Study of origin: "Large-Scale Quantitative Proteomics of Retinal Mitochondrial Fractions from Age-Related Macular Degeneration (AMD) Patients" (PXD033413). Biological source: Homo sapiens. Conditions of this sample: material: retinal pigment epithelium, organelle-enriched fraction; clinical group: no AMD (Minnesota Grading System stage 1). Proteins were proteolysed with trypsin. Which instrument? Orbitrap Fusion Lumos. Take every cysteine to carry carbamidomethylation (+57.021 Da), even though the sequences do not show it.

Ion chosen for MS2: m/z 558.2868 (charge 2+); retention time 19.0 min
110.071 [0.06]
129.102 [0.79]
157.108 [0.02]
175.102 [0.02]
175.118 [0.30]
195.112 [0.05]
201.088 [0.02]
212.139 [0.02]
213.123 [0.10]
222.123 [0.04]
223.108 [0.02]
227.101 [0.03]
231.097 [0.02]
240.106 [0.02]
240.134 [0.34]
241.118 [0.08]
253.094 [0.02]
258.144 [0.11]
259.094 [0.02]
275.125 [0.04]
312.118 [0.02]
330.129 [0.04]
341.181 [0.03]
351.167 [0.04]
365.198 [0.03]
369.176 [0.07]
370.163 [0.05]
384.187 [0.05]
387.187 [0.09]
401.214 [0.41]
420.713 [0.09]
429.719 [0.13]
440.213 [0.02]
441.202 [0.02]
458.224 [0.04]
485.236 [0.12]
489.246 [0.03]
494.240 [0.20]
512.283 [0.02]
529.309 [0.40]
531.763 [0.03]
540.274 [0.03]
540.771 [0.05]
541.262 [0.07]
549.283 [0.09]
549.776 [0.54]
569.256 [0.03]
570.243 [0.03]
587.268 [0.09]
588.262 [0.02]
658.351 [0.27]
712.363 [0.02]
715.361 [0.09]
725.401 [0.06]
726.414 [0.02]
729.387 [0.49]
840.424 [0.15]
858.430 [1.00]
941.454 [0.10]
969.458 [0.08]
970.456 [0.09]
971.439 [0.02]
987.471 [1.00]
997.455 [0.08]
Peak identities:
* 157.108 = y1-H2O
* 175.118 = y1
* 201.088 = int(EA)
* 227.101 = int(PE)
* 231.097 = int(EE-CO)
* 240.134 = b2-H2O
* 241.118 = b2-NH3
* 258.144 = b2
* 259.094 = int(EE)
* 312.118 = int(EEA-H2O)
* 330.129 = int(EEA)
* 365.198 = y6^2
* 369.176 = b3-H2O
* 370.163 = b3-NH3
* 384.187 = y3-NH3
* 387.187 = b3
* 401.214 = y3
* 420.713 = y7-H2O^2
* 429.719 = y7^2
* 440.213 = b4-H2O
* 441.202 = b4-NH3
* 458.224 = b4
* 485.236 = y8-H2O^2
* 494.240 = y8^2
* 512.283 = y4-NH3
* 529.309 = y4
* 549.283 = prec-H2O^2
* 549.776 = prec-NH3^2
* 569.256 = b5-H2O
* 570.243 = b5-NH3
* 587.268 = b5
* 658.351 = y5
* 712.363 = y6-NH3
* 715.361 = b6
* 729.387 = y6
* 840.424 = y7-H2O
* 858.430 = y7
* 941.454 = b8
* 969.458 = y8-H2O
* 970.456 = y8-H2O iso1
* 987.471 = y8
Peptide call: KEEAEKPER
Posterior probability: 99%
Modified residues: none
Elemental formula: C46H78N14O18
Theoretical neutral mass: 1114.5619 Da
Precursor mass error: -2.5 ppm
Explained intensity: 80%
Backbone bonds with an ion: 7 of 8
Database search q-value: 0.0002
Taxon: Homo sapiens
Measured neutral mass: 1114.559 Da
Specificity: one end was not made by the enzyme
Stretches of unproven order: P7-E8